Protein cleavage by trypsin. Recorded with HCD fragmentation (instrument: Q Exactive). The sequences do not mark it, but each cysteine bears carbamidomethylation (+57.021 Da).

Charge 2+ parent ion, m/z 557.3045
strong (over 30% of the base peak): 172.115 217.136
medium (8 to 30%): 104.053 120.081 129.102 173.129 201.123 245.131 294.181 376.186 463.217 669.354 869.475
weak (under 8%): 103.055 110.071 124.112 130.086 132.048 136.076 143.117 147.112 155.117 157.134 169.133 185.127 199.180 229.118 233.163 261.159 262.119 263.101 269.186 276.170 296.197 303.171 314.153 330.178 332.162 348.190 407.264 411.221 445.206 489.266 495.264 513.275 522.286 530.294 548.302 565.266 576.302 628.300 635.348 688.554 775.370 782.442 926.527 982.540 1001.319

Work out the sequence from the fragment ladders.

Precursor m/z = 557.3045, charge = 2+, neutral mass = 1112.594 Da.

In the y series, reading runs from the C-terminus and begins at water plus a proton (19.018):
y1 147.112: +128.094 = K
y2 294.181: +147.069 = F
y3 407.264: +113.083 = L/I
y4 522.286: +115.022 = D
y5 669.354: +147.068 = F
y6 782.442: +113.088 = L/I
y7 869.475: +87.033 = S
The whole peptide (MH+) lies 244.13 above the last y ion, matching tentatively F + P, or L/I + M, order unknown

The b ladder begins at 1.007 (a proton) and is read from the N-terminus:
b2 245.131: +244.124 = tentatively F + P, or L/I + M, order unknown
b3 332.162: +87.031 = S

What the steps support is [gap 244.124]SLFDLFK; they leave the rest open. Read L as L or I.

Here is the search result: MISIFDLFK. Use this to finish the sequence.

Gap 244.124 -> MI (244.125)
Peptide mass: 1112.594 Da (calculated).

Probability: 0.99
Fragment assignments: 147.112 = y1, 294.181 = y2, 407.264 = y3, 522.286 = y4, 669.354 = y5, 782.442 = y6, 869.475 = y7, 245.131 = b2, 332.162 = b3, 129.102 = y1-H2O, 130.086 = y1-NH3, 276.170 = y2-H2O, 314.153 = b3-H2O, 217.136 = a2, 548.302 = parent-H2O(2+), 173.129 = int(IS-CO), 201.123 = int(IS), 229.118 = int(DL), 233.163 = int(IF-CO), 261.159 = int(IF), 263.101 = int(FD), 330.178 = int(SIF-H2O), 348.190 = int(SIF), 376.186 = int(IFD), 463.217 = int(SIFD), 489.266 = int(IFDL), 104.053 = imm. M, 120.081 = imm. F